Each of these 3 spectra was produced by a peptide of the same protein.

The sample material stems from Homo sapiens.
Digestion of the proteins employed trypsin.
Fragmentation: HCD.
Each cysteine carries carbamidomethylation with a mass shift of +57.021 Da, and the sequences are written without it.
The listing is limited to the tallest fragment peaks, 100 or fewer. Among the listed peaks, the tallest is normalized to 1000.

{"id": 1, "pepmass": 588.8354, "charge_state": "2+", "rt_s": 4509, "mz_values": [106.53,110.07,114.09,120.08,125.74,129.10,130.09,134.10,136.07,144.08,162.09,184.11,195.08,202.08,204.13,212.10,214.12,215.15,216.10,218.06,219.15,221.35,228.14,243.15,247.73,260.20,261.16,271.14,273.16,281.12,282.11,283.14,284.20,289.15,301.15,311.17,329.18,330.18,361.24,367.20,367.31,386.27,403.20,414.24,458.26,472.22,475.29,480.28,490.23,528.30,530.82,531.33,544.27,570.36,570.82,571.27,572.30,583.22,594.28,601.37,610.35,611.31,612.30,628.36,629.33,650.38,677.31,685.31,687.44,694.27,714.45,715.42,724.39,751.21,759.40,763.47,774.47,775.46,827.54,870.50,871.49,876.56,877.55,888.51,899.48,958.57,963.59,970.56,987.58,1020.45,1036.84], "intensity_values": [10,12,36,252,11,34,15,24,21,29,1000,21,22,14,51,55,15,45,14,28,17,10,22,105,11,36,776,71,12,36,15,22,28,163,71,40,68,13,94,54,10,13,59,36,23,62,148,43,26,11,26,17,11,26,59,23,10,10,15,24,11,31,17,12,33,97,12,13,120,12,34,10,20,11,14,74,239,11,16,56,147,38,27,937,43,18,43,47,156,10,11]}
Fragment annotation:
- 120.08: F immonium
- 129.10: y1-H2O
- 130.09: y1-NH3
- 162.09: a1
- 202.08: internal NS
- 214.12: internal VN
- 216.10: internal NT
- 228.14: internal IN
- 260.20: y2
- 261.16: a2
- 271.14: b2-H2O
- 283.14: internal VNS-H2O
- 289.15: b2
- 301.15: internal VNS
- 311.17: internal INT-H2O
- 329.18: internal INT
- 361.24: y3
- 403.20: b3
- 414.24: internal NSVI
- 458.26: y4-NH3
- 472.22: b4-H2O
- 475.29: y4
- 490.23: b4
- 570.36: y5-H2O
- 687.44: y6
- 774.47: y7
- 870.50: y8-H2O
- 871.49: y8-NH3
- 888.51: y8
- 970.56: y9-NH3
- 987.58: y9
ID: [Acetyl]-FVNSVINTLK
Chance of being right: 99%

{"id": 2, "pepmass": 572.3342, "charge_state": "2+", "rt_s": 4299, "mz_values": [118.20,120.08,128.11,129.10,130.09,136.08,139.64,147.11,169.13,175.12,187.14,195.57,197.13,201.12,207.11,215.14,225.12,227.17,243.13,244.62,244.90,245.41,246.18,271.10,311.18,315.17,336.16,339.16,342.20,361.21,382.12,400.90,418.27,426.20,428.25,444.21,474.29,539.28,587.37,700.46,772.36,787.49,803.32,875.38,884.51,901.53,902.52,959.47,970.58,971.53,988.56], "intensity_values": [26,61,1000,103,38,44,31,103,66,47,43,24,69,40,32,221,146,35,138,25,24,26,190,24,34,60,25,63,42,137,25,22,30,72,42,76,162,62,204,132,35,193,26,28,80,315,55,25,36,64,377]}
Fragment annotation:
- 128.11: a1
- 129.10: y1-H2O
- 130.09: y1-NH3
- 147.11: y1
- 201.12: internal SL
- 215.14: a2
- 225.12: b2-H2O
- 227.17: internal LI
- 243.13: b2
- 246.18: y2
- 315.17: internal NSL
- 339.16: b3-H2O
- 342.20: internal ILD
- 361.21: y3
- 426.20: b4-H2O
- 428.25: internal NSLI
- 444.21: b4
- 474.29: y4
- 539.28: b5-H2O
- 587.37: y5
- 700.46: y6
- 787.49: y7
- 884.51: y8-NH3
- 901.53: y8
- 971.53: y9-NH3
- 988.56: y9
ID: [Acetyl]-ISNSLILDVK
Chance of being right: 99%

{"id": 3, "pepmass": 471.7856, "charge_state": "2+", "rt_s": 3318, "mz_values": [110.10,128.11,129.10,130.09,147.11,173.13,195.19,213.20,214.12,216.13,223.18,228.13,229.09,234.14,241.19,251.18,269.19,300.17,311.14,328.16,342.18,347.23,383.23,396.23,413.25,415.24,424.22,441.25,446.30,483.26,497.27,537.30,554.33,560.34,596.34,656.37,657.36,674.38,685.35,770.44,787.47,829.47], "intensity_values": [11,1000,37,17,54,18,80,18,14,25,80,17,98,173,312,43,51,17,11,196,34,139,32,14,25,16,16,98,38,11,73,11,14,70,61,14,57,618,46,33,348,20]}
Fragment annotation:
- 128.11: a1
- 129.10: y1-H2O
- 130.09: y1-NH3
- 147.11: y1
- 214.12: internal NV
- 216.13: y2-H2O
- 228.13: internal LN
- 229.09: internal NN
- 234.14: y2
- 241.19: a2
- 251.18: b2-H2O
- 269.19: b2
- 328.16: internal NNV
- 342.18: internal LNN
- 347.23: y3
- 383.23: b3
- 441.25: internal LNNV
- 446.30: y4
- 497.27: b4
- 560.34: y5
- 596.34: b5
- 656.37: y6-H2O
- 657.36: y6-NH3
- 674.38: y6
- 770.44: y7-NH3
- 787.47: y7
ID: [Acetyl]-LLNNVISK
Chance of being right: 99%

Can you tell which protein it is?
BPI fold-containing family A member 2 (BPIFA2, Q96DR5).

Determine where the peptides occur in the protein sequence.
LLNNVISK (84-91), ISNSLILDVK (104-113), FVNSVINTLK (196-205).

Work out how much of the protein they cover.
Residue count: 28 covered of 249 total (11%).